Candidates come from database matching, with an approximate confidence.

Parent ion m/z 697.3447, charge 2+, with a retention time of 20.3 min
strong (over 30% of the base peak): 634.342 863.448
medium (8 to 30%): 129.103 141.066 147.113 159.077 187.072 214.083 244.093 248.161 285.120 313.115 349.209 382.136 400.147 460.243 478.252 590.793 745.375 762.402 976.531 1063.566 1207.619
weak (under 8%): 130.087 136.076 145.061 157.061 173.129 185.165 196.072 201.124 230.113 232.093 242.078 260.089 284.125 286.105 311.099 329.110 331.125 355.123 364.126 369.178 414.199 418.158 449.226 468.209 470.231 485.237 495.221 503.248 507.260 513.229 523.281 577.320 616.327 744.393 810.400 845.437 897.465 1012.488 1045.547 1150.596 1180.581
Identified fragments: 129.10 y1-H2O; 130.09 y1-NH3; 145.06 int GS; 147.11 y1; 159.08 a2; 173.13 int SI-CO; 187.07 b2; 201.12 int SI; 214.08 int GSS-H2O; 230.11 int TQ; 232.09 int GSS; 242.08 int DGS-H2O; 244.09 b3; 248.16 y2; 260.09 int DGS; 313.12 b4-H2O; 331.13 b4; 349.21 y3; 400.15 b5-H2O; 414.20 int QGVE; 418.16 b5; 460.24 y4-H2O; 478.25 y4; 513.23 b6-H2O; 523.28 y10-H2O++; 577.32 y5; 616.33 y6-H2O; 634.34 y6; 744.39 y7-H2O; 745.38 y7-NH3; 762.40 y7; 845.44 y8-H2O; 863.45 y8; 976.53 y9; 1045.55 y10-H2O; 1063.57 y10; 1150.60 y11; 1207.62 y12
Proposed sequence: ADGSSITQGVETTK [99%]
Modifications: none; Formula: C56H96N16O25; Mass error: +1.1 ppm; Explained intensity: 77%; Backbone bonds with an ion: 12 of 13; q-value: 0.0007; Order taken from the database: A1-D2

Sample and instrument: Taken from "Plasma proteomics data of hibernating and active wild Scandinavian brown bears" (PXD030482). The sample was taken from Ursus arctos arctos. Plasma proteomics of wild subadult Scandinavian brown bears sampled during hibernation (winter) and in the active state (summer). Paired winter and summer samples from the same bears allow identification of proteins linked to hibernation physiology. The sample: material: blood plasma (EDTA); extract: 50K MWCO filter permeate. The proteins had been digested by trypsin. Acquired on Q Exactive HF with HCD.